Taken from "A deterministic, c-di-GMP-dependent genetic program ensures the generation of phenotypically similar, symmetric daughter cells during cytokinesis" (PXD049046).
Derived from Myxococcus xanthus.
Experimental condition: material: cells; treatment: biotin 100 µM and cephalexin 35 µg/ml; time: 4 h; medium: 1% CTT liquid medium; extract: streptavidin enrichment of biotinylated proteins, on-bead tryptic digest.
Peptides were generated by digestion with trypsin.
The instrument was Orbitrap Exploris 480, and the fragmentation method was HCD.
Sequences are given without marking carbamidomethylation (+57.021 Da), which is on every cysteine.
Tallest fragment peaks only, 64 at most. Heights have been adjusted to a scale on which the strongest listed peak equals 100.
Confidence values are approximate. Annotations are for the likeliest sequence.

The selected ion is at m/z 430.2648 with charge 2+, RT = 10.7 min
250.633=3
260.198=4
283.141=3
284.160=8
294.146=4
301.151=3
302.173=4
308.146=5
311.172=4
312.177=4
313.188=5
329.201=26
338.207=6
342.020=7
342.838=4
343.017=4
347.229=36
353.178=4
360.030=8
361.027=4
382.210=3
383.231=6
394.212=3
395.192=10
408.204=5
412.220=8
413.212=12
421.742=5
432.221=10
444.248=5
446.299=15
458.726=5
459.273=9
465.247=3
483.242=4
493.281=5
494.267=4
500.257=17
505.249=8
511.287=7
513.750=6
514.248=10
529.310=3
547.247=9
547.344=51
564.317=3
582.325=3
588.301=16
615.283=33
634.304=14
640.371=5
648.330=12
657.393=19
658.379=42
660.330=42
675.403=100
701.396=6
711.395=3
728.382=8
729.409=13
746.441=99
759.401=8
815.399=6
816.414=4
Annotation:
347.229 y3 +TVK
446.299 y4 +V
547.344 y5 +T
675.403 y6 +Q
338.207 y6^2
746.441 y7 +A
313.188 b3 +LAQ
657.393 y6-H2O
658.379 y6-NH3
329.201 y6-H2O^2
729.409 y7-NH3
283.141 int AQT-H2O
284.160 int TVT-H2O
301.151 int AQT
302.173 int TVT
ID: LAQTVTVK (0.99)
Chemical formula: C38H70N10O12
Precursor error: -2.8 ppm
Backbone bonds with an ion: 5 of 7
Observed mass: 858.515 Da
Apparently also in the isolation window: VVIDQER, 2+, precursor 429.74. Ions: y3 432.221, y4 547.247, y5 660.330, y6 759.401